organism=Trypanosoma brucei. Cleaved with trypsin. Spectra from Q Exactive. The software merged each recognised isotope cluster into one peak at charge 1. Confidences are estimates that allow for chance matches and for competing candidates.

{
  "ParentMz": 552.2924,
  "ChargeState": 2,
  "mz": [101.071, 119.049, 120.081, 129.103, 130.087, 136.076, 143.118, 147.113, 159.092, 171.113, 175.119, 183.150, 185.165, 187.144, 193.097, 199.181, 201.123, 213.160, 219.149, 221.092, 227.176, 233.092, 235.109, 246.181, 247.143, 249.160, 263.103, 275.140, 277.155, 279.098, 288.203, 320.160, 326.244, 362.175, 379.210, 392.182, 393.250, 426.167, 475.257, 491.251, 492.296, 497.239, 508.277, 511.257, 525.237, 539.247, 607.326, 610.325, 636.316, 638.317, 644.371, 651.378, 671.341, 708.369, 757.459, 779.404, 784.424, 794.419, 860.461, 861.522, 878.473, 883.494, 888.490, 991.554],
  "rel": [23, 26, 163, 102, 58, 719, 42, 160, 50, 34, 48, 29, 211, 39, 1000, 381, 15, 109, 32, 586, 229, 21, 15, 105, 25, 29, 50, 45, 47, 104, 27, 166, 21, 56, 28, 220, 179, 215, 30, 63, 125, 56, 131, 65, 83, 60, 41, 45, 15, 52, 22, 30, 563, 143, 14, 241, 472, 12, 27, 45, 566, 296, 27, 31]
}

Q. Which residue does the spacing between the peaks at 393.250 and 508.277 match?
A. Between the peaks lies a gap of 115.027, matching aspartate (D), for which the residue mass is 115.027.

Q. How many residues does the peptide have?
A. 9 residues long.

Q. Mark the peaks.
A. y(1)+ 147.113 | y(2)+ 246.181 | y(3)+ 393.250 | y(4)+ 508.277 | y(5)+ 671.341 | y(6)+ 784.424 | y(7)+ 883.494 | b(2)+ 221.092 | b(3)+ 320.160 | y(1)-H2O+ 129.103 | y(1)-NH3+ 130.087 | y(4)-NH3+ 491.251 | a(2)+ 193.097 | internal VI-CO 185.165 | internal VI 213.160 | internal FV-CO 219.149 | internal DF-CO 235.109 | internal FV 247.143 | internal IY-CO 249.160 | internal DF 263.103 | internal IY 277.155 | internal YD 279.098 | internal IYD 392.182 | internal YDF 426.167 | internal YDFV 525.237 | internal IYDF 539.247 | imm. F 120.081 | imm. Y 136.076

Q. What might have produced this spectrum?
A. {"GYVIYDFVK": "99%"}